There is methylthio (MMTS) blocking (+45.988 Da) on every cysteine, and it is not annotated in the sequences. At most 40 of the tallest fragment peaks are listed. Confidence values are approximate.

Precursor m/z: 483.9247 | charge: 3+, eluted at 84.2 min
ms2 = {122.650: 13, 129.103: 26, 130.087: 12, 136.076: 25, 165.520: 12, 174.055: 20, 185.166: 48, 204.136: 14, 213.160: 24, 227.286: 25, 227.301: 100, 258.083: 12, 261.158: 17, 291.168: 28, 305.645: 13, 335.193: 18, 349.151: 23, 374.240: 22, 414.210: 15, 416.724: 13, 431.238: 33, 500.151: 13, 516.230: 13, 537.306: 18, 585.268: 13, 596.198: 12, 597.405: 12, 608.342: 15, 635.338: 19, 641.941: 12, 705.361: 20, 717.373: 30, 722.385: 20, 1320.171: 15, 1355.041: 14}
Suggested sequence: VLGTDELNAYLNK
How sure: high
Other possibilities: -
Modified residues: none | Calculated monoisotopic mass: 1448.7511 Da | Precursor error: +0.8 ppm | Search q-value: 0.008 | Neutral mass: 1448.752 Da | Order not fixed by the main ion series: V1-L2, G3-L7, N12-K13
Fragment matches:
129.103  y1-H2O
130.087  y1-NH3
136.076  Imm-Y
185.166  a2
213.160  b2
261.158  y2
349.151  internal-NAY
374.240  y3
537.306  y4
608.342  y5
705.361  y6-NH3
722.385  y6

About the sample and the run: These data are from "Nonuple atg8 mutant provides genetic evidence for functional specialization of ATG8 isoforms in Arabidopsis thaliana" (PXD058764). Biological source: Arabidopsis thaliana. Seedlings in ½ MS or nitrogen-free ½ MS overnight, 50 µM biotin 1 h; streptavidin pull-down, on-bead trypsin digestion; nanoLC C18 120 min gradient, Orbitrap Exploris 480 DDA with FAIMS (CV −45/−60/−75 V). Sample conditions: strain: Col-0; material: seedlings, 7-day-old; extract: streptavidin pull-down of biotinylated proteins, on-bead trypsin digest. The digestion used trypsin. Spectra were recorded on Orbitrap Exploris 480 using HCD fragmentation.